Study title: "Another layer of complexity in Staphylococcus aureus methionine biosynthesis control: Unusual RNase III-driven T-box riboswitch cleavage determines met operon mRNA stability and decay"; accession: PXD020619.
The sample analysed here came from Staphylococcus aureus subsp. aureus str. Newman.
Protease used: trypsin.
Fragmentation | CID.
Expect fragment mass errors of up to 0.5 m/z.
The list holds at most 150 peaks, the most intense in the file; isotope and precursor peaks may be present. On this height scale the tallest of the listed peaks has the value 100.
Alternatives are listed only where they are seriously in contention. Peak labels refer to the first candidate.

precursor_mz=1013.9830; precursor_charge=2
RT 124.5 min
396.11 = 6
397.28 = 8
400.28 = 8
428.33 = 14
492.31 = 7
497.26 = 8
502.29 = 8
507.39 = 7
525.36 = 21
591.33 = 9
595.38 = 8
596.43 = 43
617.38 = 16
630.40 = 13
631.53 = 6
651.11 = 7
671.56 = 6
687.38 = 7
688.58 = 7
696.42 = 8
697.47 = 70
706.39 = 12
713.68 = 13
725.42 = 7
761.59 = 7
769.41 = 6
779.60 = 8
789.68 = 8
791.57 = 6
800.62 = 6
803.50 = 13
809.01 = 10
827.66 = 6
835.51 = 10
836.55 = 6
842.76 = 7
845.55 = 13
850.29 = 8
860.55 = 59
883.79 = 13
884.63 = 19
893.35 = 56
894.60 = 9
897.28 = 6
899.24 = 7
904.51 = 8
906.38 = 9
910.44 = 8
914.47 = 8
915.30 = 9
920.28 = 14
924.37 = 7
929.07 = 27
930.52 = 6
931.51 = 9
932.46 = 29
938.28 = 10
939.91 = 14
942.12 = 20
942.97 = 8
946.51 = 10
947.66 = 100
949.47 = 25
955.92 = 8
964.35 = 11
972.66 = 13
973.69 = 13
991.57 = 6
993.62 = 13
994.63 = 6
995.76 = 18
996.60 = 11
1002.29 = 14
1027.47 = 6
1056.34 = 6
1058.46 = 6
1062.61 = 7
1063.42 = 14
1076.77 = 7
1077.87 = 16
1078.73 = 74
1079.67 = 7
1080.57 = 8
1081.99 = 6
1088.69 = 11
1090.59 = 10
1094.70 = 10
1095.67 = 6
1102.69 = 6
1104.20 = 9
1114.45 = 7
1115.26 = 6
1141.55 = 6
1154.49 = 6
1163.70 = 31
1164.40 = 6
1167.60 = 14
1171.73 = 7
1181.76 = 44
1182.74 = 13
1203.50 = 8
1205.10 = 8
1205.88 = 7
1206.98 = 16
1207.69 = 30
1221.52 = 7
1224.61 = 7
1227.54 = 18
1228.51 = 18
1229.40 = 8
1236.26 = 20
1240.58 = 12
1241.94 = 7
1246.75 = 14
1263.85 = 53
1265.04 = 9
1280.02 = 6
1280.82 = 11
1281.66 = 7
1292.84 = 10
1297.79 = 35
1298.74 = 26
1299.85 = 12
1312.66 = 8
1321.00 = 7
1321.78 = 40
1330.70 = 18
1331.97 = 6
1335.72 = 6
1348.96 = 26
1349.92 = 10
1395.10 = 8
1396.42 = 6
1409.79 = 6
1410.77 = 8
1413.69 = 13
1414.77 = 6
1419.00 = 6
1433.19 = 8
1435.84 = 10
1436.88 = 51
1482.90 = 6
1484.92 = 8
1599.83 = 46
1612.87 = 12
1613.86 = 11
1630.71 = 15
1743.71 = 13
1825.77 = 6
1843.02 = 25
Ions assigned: y3 at 397.28, y4 at 525.36, y5 at 596.43, y6 at 697.47, y7 at 860.55, y8 at 947.66, y9 at 1078.73, y10 at 1207.69, y11 at 1321.78, y12 at 1436.88, y13 at 1599.83, y13++ at 800.62, y14++ at 893.35, y15++ at 929.07, b4 at 428.33, b5 at 591.33, b6 at 706.39, b8 at 949.47, b9 at 1080.57, b10 at 1167.60, b11 at 1330.70, b14 at 1630.71, b15 at 1743.71, b16 at 1843.02, y4-H2O at 507.39, y8-NH3 at 930.52, b6-H2O at 688.58, b7-NH3 at 803.50, b8-H2O at 931.51, b8-NH3 at 932.46, b9-H2O at 1062.61, b9-NH3 at 1063.42, b11-H2O at 1312.66, b12-H2O at 1413.69, b14-H2O at 1612.87, b16-NH3 at 1825.77, a4 at 400.28, y9 13C at 1079.67, b14-H2O 13C at 1613.86
Peptide call: VAAWYDNEMSYTAQLVR[Label:13C(6)15N(4)]
Chance of being right: 99%
Could also be: none close
Modified residues: a heavy SILAC label on R17 | Calculated mass: 2025.9494 Da | Precursor error: +1.0 ppm | Share of listed intensity explained: 44% | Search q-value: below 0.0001 | Order not shown by the fragments: V1-A2